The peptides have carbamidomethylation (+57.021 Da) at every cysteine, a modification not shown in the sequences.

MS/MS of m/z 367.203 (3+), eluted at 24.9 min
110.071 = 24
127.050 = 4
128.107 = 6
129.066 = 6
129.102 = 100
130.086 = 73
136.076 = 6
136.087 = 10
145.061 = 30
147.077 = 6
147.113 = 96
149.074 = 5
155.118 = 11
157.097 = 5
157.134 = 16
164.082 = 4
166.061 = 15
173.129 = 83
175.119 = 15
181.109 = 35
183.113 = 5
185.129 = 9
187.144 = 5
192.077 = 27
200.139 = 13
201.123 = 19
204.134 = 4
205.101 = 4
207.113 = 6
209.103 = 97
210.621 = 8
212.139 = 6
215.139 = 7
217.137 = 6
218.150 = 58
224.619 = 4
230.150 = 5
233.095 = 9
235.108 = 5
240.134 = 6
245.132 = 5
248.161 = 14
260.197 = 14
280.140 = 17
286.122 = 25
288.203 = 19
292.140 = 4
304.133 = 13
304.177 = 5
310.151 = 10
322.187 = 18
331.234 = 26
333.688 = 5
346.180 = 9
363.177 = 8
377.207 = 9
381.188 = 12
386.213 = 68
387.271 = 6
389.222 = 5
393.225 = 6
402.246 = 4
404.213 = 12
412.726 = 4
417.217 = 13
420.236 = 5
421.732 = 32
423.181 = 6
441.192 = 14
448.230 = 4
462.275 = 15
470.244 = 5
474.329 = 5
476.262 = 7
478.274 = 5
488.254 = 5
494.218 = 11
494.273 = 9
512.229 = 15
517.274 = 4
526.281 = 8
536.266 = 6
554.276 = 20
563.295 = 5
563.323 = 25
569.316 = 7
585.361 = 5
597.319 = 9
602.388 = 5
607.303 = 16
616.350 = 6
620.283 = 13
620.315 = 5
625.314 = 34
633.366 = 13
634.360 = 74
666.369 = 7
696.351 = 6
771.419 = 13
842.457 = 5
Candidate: GSIAHATMLAK
Confidence in the match: 99%
Modifications: none
Theoretical neutral mass: 1098.5856 Da
Backbone bonds with an ion: 9 of 10
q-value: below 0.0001
Protein's organism: Sulfurospirillum multivorans
Neutral mass: 1098.587 Da
Order not fixed by the main ion series: G1-S2
What each peak is: 129.102 [y_1-H2O], 147.113 [y_1], 634.360 [y_6], 130.086 [y_1-NH3], 386.213 [y_7²⁺], 218.150 [y_2], 421.732 [y_8²⁺], 145.061 [b_2], 331.234 [y_3], 286.122 [internal ATM-H2O], 563.323 [y_5], 110.071 [immonium H], 201.123 [y_2-NH3], 322.187 [internal IAH], 280.140 [internal AHA], 462.275 [y_4], 441.192 [internal HATM], 417.217 [internal ATML], 200.139 [y_2-H2O], 771.419 [y_7], 304.133 [internal ATM], 381.188 [internal AHAT], 310.151 [internal HAT], 346.180 [internal TML], 377.207 [y_7-H2O²⁺], 393.225 [internal IAHA], 240.134 [b_3-H2O], 616.350 [y_6-H2O], 842.457 [y_8], 478.274 [y_9²⁺], 620.315 [b_7-H2O], 230.150 [a_3], 127.050 [b_2-H2O], 412.726 [y_8-H2O²⁺], 448.230 [b_5-H2O], 292.140 [internal HAT-H2O], 224.619 [b_5-H2O²⁺]

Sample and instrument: Species in the dataset: Sulfurospirillum multivorans and Sulfurospirillum cavolei NBRC 109482. Digested with trypsin. How were the spectra acquired? On Orbitrap Fusion, using HCD.